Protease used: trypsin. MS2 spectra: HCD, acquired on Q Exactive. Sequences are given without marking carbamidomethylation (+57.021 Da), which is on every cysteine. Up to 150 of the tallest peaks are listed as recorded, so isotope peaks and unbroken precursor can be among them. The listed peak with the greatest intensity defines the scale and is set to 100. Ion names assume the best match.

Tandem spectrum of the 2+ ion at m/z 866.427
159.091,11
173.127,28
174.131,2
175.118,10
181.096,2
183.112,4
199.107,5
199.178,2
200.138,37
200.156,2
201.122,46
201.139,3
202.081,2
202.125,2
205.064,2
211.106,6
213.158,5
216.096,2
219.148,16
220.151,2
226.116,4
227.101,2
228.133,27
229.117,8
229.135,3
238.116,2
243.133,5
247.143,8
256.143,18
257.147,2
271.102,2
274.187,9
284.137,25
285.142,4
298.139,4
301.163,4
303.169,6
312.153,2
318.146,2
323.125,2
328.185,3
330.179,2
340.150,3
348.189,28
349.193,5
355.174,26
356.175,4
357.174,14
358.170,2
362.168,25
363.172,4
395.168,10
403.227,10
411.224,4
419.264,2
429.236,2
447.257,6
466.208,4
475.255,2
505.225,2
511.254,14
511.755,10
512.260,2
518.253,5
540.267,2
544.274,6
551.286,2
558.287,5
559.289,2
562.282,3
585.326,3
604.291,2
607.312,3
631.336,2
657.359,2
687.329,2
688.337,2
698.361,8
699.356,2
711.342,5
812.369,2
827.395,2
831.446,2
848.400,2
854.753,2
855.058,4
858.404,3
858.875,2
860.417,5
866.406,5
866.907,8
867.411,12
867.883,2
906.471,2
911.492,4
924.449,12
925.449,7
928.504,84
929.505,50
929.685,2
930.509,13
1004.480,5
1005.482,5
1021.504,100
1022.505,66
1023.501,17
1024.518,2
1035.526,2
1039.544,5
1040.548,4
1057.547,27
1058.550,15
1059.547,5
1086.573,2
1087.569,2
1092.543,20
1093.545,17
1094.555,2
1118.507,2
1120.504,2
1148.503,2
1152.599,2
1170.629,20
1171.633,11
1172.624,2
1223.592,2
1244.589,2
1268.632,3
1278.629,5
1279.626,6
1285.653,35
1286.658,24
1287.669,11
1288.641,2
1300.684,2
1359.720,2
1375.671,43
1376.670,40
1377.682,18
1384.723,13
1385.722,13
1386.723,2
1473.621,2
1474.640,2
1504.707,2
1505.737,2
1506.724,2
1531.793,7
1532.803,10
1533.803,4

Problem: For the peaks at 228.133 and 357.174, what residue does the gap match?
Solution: That is a gap of 129.041, so it matches glutamate (E) (residue mass 129.043).

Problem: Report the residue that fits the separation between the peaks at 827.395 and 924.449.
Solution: gap=97.054; residue=proline (P); residue mass=97.053

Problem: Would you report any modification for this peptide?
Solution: No, none to report.

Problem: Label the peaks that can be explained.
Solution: 175.118 [y1 +R], 551.286 [y4 +QFT], 698.361 [y5 +F], 827.395 [y6 +E], 924.449 [y7 +P], 1021.504 [y8 +P], 511.254 [y8 2+], 1092.543 [y9 +A], 1278.629 [y10 +W], 1375.671 [y11 +P], 1504.707 [y12 +E], 228.133 [b2 +NI], 357.174 [b3 +E], 711.342 [b6 +PWA], 1004.480 [y8-NH3], 211.106 [b2-NH3], 340.150 [b3-NH3], 200.138 [a2], 355.174 [int PWA], 159.091 [Imm-W], 201.139 [a2 M+1], 229.135 [b2 M+1], 356.175 [int PWA M+1], 511.755 [y8 2+ M+1], 512.260 [y8 2+ M+2], 925.449 [y7 M+1], 1005.482 [y8-NH3 M+1], 1022.505 [y8 M+1], 1023.501 [y8 M+2], 1093.545 [y9 M+1], 1094.555 [y9 M+2], 1279.626 [y10 M+1], 1376.670 [y11 M+1], 1377.682 [y11 M+2]

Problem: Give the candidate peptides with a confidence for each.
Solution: NIEPWAPPEFQFTR - 0.99

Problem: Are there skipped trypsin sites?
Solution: There are none.